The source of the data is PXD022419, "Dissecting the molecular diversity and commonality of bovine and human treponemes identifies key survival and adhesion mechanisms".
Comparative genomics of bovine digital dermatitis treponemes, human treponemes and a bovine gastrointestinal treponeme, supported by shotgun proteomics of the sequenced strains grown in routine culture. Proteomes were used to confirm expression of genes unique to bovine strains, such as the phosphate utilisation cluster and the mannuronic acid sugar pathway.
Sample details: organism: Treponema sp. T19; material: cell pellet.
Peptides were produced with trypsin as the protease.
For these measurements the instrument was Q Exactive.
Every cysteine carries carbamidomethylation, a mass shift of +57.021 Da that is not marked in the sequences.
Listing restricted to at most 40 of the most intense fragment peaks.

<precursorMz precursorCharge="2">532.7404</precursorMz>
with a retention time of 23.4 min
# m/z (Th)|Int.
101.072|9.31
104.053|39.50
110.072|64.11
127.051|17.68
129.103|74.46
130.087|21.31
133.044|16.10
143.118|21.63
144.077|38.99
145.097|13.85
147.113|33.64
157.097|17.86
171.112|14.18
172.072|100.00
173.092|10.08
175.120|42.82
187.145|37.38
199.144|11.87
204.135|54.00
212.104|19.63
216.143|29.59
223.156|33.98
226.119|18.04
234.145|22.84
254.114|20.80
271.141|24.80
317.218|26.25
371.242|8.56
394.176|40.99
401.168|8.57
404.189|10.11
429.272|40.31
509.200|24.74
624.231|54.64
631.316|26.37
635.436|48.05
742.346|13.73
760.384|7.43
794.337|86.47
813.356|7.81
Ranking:
  NGVGIDDCSK - 99%
Mods: only the fixed ones
Elemental formula: C41H69N13O18S
Calculated monoisotopic mass: 1063.4604 Da
Share of listed intensity explained: 47%
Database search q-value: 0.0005
Order not fixed by the main ion series: N1-G2, G4-I5
Identified fragments: {"129.10": "y1-H2O", "130.09": "y1-NH3", "133.04": "Imm-C(cam)", "144.08": "a2", "147.11": "y1", "172.07": "b2", "234.15": "y2", "254.11": "b3-NH3", "271.14": "b3", "394.18": "y3", "401.17": "internal GIDD", "509.20": "y4", "624.23": "y5", "794.34": "y7"}